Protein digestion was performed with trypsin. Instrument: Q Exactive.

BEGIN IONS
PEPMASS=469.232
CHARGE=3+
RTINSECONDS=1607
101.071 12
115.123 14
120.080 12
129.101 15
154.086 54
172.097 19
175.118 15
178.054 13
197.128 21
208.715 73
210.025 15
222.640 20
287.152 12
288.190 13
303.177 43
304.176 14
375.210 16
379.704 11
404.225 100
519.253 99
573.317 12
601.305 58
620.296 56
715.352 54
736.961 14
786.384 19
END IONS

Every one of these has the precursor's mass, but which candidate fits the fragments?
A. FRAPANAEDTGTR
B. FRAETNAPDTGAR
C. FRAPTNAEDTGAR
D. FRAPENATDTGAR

Selected: D, FRAPENATDTGAR.

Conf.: 99%
Fragment ions: 404.225 [y_4], 519.253 [y_5], 601.305 [b_5], 620.296 [y_6], 715.352 [b_6], 303.177 [y_3], 786.384 [b_7], 375.210 [b_3], 175.118 [y_1], 304.176 [b_2], 287.152 [b_2-NH3], 120.080 [immonium F]